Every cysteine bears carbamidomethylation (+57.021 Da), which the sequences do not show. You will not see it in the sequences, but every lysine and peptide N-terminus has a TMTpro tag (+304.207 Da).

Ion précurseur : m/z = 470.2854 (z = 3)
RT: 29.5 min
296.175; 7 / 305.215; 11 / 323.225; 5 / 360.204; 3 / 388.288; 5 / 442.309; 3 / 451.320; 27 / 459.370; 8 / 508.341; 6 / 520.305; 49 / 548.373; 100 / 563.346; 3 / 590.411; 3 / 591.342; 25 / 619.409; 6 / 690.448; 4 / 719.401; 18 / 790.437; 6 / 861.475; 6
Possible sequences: {"TNAQAAPK": 0.90}
Error: +0.9 ppm | Explained intensity: 87% | Precursor neutral mass: 1407.834 Da | Residues whose order the peaks leave open: T1-N2
Fragment annotation:
| m/z | ion |
|---|---|
| 548.373 | y2 |
| 520.305 | b2 |
| 451.320 | y1 |
| 591.342 | b3 |
| 719.401 | b4 |
| 305.215 | whole tag |
| 619.409 | y3 |
| 790.437 | b5 |
| 861.475 | b6 |
| 690.448 | y4 |
| 563.346 | a3 |

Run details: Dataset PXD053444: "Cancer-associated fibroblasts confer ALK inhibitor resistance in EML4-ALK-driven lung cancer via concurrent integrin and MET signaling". The biological material was derived from Homo sapiens. The study asks how cancer-associated fibroblasts make EML4-ALK-driven non-small cell lung cancer cells resistant to ALK kinase inhibitors. Cell-type-specific labelling with amino acid precursors (CTAP) was combined with TMTpro 16-plex expression proteomics to compare cancer cells in monoculture and in coculture with fibroblasts, treated with vehicle (DMSO) or an ALK inhibitor, with 4 replicates each. All runs here are high-pH fractions of one multiplexed pool. Sample conditions: run type: fraction series; extract: whole proteome (no phospho-enrichment); tmt channels: vehicle (DMSO) or ALK inhibitor (AL1), monoculture or coculture with fibroblasts, 4 replicates each; fraction: 15. Protein digestion was performed with trypsin. These spectra were measured on Q Exactive.